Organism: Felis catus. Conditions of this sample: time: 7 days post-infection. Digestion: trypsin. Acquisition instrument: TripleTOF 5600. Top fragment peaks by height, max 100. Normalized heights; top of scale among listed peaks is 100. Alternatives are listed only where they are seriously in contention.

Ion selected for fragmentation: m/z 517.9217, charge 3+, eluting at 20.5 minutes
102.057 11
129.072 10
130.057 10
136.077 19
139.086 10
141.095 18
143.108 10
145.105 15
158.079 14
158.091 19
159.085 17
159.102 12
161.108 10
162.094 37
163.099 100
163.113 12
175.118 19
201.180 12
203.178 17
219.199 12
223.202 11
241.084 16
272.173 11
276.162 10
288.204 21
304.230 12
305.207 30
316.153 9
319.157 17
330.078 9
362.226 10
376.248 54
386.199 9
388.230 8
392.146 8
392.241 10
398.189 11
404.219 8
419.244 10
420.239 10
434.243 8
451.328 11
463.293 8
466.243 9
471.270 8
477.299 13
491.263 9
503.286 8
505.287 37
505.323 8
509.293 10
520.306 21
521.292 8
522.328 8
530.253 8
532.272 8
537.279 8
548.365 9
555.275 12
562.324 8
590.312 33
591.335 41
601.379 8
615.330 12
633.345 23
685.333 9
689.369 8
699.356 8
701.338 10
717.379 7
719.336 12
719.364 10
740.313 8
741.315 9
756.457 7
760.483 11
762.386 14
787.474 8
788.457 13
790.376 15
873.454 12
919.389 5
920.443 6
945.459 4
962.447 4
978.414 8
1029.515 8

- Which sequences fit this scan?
  (itraq8)-AEQEAEWQTR
Certainty: very strong
Other possibilities: none

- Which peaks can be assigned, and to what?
  158.091 y1-NH3
175.118 y1
276.162 y2
376.248 b1
404.219 y3
477.299 a2
505.287 b2
590.312 y4
615.330 b3-H2O
633.345 b3
701.338 y5-H2O
719.336 y5
762.386 b4
790.376 y6
945.459 b6-NH3
962.447 b6

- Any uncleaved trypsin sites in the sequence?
  No site was missed.

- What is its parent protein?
  Oxysterol-binding protein (OSBPL2, A0ABI7WGH1), residues 438 to 447.

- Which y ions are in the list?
  y1, y2, y3, y4, y5 and y6.

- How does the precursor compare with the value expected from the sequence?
  Calculation gives m/z 517.9283, hence an error of -12.8 ppm.